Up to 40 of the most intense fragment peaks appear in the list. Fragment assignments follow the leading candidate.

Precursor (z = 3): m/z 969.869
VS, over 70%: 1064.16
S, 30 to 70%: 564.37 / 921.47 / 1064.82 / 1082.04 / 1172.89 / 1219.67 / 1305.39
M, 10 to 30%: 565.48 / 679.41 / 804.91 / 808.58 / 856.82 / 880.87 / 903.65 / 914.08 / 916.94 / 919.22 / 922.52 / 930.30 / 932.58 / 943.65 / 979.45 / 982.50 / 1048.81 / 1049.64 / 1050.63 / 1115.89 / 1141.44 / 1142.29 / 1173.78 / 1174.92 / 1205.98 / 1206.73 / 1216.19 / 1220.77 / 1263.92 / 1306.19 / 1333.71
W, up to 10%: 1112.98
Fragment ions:
564.37  y4
679.41  y5 +D
808.58  y6 +E
921.47  y7 +I
1049.64  y8 +K
1219.67  y10 +GL
804.91  y13++ +YIL
919.22  y15++ +LD
1048.81  y17++ +MK
1112.98  y18++ +K
1141.44  y19++ +G
1205.98  y20++ +E
932.58  y24+++
943.65  b9
930.30  b17++
1172.89  b21++
565.48  y4 iso1
922.52  y7 iso1
1220.77  y10 iso1
Best candidate: IGVLDEGKMKLDYILGLKIEDFLER
Posterior probability: 0.99
Mods: none | Molecular formula: C133H219N31O39S | Calculated mass: 2906.5827 Da | Protein match: Small ribosomal subunit protein uS4 (RPS9, P46781) | Residues: 84-108 | Organism: Homo sapiens | Order not shown by the fragments: G2-D5, L11-D12, Y13-L15, G16-L17, F22-R25

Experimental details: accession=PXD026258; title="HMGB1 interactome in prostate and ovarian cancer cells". Sample from Homo sapiens. Sample details: material: cancer cells. For digestion, trypsin was used. Recorded with CID fragmentation (instrument: LTQ Orbitrap Velos). Fragment masses are of low resolution, good to about 0.5 m/z.